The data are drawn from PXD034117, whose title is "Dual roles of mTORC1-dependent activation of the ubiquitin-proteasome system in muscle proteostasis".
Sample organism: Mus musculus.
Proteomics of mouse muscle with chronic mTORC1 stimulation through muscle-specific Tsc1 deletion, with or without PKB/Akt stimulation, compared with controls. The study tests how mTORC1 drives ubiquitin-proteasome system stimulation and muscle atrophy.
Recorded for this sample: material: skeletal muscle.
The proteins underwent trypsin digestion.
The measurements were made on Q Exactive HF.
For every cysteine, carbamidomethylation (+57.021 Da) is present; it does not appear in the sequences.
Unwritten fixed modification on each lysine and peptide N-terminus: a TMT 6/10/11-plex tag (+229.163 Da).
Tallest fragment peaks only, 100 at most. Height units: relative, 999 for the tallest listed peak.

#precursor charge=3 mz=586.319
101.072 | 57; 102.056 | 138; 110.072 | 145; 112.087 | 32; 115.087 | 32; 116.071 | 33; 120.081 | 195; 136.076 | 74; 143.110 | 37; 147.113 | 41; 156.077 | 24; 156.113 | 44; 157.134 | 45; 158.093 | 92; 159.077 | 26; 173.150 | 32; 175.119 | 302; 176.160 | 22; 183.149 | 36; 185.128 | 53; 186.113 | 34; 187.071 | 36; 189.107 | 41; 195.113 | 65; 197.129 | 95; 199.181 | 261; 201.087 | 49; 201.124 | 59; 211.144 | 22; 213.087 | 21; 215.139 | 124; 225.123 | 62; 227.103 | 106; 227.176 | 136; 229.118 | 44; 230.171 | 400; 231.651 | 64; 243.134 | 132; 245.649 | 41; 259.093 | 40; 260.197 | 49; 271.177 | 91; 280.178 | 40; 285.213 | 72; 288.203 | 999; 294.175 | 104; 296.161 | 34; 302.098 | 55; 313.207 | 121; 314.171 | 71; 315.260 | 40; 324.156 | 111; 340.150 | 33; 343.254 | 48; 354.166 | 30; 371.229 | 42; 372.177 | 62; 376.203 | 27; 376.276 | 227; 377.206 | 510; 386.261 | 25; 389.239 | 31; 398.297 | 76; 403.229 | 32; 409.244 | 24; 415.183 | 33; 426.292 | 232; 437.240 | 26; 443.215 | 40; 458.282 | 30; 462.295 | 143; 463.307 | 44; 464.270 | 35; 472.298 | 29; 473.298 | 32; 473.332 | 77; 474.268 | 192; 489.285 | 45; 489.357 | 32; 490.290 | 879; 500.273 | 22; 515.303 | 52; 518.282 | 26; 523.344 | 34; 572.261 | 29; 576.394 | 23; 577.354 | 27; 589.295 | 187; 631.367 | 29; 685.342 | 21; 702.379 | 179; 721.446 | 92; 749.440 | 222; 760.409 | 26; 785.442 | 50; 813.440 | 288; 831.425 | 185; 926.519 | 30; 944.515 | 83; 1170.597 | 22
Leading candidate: M[Oxidation]LPPEIELDADLR (confidence 99%)
Calculated mass: 1755.9280 Da; Backbone bonds with an ion: 11 of 12; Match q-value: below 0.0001; Protein match: Titin (Ttn, A2ASS6); Residues: 23644-23656; Observed mass: 1755.935 Da
Peak assignments:
102.056,imm. E
112.087,imm. R-NH3
158.093,y_1-NH3
159.077,int. DA-CO
175.119,y_1
183.149,int. LP-CO
187.071,int. DA
195.113,int. PP
201.124,int. LD-CO
211.144,int. LP
215.139,int. EI-CO
225.123,int. EI-H2O
227.103,int. PE
229.118,int. LD
230.171,cleaved tag
243.134,int. EI
271.177,y_2-NH3
288.203,y_2
302.098,int. DAD
324.156,int. PPE
354.166,int. EIE-H2O
372.177,int. EIE
377.206,b_1
403.229,y_3
415.183,int. LDAD
426.292,b_2-CH4SO
437.240,int. LPPE
462.295,a_2
474.268,y_4
490.290,b_2
523.344,b_3-CH4SO
589.295,y_5
702.379,y_6
749.440,b_5-CH4SO
785.442,a_5
813.440,b_5
831.425,y_7
926.519,b_6
944.515,y_8
1170.597,y_10